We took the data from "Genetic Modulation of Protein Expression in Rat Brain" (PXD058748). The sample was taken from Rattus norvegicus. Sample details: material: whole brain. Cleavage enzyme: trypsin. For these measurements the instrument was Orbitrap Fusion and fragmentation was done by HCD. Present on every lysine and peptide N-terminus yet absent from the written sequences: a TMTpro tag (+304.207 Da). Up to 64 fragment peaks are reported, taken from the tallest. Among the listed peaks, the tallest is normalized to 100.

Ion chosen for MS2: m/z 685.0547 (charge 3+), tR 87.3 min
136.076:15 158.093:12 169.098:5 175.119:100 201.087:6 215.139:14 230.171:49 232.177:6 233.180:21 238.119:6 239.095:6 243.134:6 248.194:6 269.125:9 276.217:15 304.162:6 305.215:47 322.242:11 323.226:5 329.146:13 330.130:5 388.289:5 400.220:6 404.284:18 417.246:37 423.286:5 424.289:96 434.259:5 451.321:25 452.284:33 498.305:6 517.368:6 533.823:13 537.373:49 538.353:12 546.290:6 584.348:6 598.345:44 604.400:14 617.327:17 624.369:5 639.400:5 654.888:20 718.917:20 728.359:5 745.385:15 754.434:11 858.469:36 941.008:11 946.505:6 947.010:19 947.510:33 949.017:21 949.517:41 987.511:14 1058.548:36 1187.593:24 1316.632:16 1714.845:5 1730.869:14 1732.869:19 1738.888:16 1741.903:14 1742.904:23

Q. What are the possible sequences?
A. KEEAEIQAELER
Conf.: 99%

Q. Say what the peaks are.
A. 158.093 (y1-NH3); 175.119 (y1); 304.162 (y2); 305.215 (cleaved tag); 329.146 (QAE internal); 330.130 (EEA internal); 400.220 (y3-NH3); 417.246 (y3); 498.305 (b3++); 533.823 (b4++); 546.290 (y4); 598.345 (b5++); 617.327 (y5); 654.888 (b6++); 718.917 (b7++); 728.359 (y6-NH3); 745.385 (y6); 754.434 (b8++); 858.469 (y7); 987.511 (y8); 1058.548 (y9); 1187.593 (y10); 1316.632 (y11)

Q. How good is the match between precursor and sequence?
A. Calc. m/z 685.0522, error +3.6 ppm.